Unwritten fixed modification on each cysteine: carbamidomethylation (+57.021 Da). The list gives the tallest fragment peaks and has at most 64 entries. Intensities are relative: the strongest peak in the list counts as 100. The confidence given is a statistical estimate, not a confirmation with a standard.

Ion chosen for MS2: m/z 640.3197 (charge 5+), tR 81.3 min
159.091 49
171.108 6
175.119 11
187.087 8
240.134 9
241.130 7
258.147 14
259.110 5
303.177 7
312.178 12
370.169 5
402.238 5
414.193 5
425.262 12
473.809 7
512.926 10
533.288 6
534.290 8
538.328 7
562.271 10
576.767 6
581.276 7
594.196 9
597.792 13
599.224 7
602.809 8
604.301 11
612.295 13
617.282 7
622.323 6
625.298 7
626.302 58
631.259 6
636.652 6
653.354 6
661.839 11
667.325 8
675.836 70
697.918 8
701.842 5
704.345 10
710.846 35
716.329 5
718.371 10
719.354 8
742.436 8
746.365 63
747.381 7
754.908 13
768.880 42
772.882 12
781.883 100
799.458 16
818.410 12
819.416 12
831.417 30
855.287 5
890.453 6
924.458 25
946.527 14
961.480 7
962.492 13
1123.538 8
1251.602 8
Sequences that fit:
- TKAGEHDVVGEAGVWVAASEEEFGGFIIHR [0.99]
Chemical formula: C143H213N39O45 | Theoretical neutral mass: 3196.5578 Da | Precursor mass error: +1.4 ppm | Backbone bonds with an ion: 17 of 29 | Measured neutral mass: 3196.562 Da
Explained peaks:
159.091 49 imm W
171.108 6 ?
175.119 11 y(1)
187.087 8 ?
240.134 9 ?
241.130 7 ?
258.147 14 ?
259.110 5 ?
303.177 7 ?
312.178 12 y(2)
370.169 5 b(7)^2
402.238 5 ?
414.193 5 ?
425.262 12 y(3)
473.809 7 ?
512.926 10 ?
533.288 6 ?
534.290 8 ?
538.328 7 ?
562.271 10 b(11)^2
576.767 6 ?
581.276 7 ?
594.196 9 ?
597.792 13 b(12)^2
599.224 7 ?
602.809 8 y(10)^2
604.301 11 ?
612.295 13 ?
617.282 7 ?
622.323 6 ?
625.298 7 ?
626.302 58 b(13)^2
631.259 6 ?
636.652 6 ?
653.354 6 ?
661.839 11 ?
667.325 8 y(11)^2
675.836 70 b(14)^2
697.918 8 ?
701.842 5 y(12)-18^2
704.345 10 ?
710.846 35 y(12)^2
716.329 5 ?
718.371 10 ?
719.354 8 ?
742.436 8 y(6)
746.365 63 y(13)^2
747.381 7 ?
754.908 13 ?
768.880 42 b(15)^2
772.882 12 y(14)-18^2
781.883 100 y(14)^2
799.458 16 y(7)
818.410 12 b(16)^2
819.416 12 ?
831.417 30 y(15)^2
855.287 5 ?
890.453 6 ?
924.458 25 y(16)^2
946.527 14 y(8)
961.480 7 ?
962.492 13 ?
1123.538 8 b(11)
1251.602 8 b(13)
Likely co-fragmented peptide: ASVLSSLGAAVAATNAMVQR (3+), giving b(3) 258.147 | y(2) 303.177 | y(4) 533.288 | y(6) 718.371 | y(7) 819.416 | y(8) 890.453

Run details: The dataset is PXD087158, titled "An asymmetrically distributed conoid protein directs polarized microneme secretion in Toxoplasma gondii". The sample comes from Toxoplasma gondii ME49. The sample: extract: streptavidin enrichment of biotinylated proteins, in-gel tryptic digest. For digestion, trypsin was used.